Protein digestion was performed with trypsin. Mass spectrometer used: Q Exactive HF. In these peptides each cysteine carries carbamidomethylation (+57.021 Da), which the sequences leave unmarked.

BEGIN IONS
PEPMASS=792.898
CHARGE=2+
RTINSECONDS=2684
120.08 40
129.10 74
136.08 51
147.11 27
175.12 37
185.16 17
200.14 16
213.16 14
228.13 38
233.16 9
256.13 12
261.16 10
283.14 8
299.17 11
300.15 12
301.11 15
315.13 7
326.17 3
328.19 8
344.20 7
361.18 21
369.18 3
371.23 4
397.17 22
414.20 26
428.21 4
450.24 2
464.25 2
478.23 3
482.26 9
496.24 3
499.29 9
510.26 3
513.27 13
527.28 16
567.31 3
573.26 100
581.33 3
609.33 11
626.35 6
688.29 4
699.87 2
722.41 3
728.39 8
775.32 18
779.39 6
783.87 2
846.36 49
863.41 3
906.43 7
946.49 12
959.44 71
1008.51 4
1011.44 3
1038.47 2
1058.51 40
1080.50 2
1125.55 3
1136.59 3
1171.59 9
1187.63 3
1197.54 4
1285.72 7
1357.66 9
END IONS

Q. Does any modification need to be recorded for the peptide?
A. None to report.

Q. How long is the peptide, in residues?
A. 15 residues long.

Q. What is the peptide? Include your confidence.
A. LNADLVIASDPDADR
Probability: 99%

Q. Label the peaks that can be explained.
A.
ion	m/z
y1	175.12
int. LV-CO	185.16
a2	200.14
int. LV	213.16
b2	228.13
b3	299.17
int. ADL	300.15
int. NAD	301.11
int. DLV	328.19
y3	361.18
int. VIAS	371.23
b4-NH3	397.17
b4	414.20
a5	499.29
b5-NH3	510.26
b5	527.28
y5	573.26
b6-NH3	609.33
b6	626.35
y6	688.29
b7-NH3	722.41
y7	775.32
y8	846.36
y9	959.44
y10	1058.51
y11	1171.59
y13	1357.66

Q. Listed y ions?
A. y1, y3, y5, y6, y7, y8, y9, y10, y11 and y13.

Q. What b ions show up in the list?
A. b2, b3, b4, b5 and b6.